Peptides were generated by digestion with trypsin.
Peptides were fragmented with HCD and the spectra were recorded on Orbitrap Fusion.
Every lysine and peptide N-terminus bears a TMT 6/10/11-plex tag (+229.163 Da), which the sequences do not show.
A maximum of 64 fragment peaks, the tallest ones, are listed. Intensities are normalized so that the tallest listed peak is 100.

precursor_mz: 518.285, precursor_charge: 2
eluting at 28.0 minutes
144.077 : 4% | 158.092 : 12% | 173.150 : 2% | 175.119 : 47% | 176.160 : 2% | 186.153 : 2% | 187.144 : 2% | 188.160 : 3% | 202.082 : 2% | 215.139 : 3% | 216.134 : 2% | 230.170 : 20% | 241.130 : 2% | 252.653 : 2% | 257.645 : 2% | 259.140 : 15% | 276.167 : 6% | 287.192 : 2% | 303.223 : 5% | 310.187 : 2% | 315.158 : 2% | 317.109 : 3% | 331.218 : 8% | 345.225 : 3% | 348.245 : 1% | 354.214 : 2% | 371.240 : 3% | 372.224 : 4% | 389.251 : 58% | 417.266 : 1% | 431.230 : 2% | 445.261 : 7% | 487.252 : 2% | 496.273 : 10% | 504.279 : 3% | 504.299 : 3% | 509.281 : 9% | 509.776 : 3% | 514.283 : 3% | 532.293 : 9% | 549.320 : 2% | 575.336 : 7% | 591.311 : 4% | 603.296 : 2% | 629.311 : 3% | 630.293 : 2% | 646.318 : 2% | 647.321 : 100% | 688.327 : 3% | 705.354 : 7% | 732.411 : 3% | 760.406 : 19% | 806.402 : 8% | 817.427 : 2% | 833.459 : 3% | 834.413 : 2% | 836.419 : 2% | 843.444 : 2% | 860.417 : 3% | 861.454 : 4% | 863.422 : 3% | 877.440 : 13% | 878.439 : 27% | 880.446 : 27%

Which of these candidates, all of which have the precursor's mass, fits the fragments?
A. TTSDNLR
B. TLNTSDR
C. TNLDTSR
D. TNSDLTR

Option D, TNSDLTR.

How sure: near certain, 99%
What each peak is:
158.092  y1-NH3
175.119  y1
187.144  internal LT-CO
202.082  internal NS
215.139  internal LT
230.170  tag ion
259.140  y2-NH3
276.167  y2
303.223  a1
317.109  internal NSD
331.218  b1
371.240  y3-H2O
372.224  y3-NH3
389.251  y3
417.266  a2
445.261  b2
487.252  y4-NH3
504.279  y4
504.299  a3
509.281  p-H2O^2
509.776  p-NH3^2
514.283  b3-H2O
532.293  b3
591.311  y5
629.311  b4-H2O
630.293  b4-NH3
647.321  b4
688.327  y6-NH3
705.354  y6
732.411  a5
760.406  b5
833.459  a6
843.444  b6-H2O
861.454  b6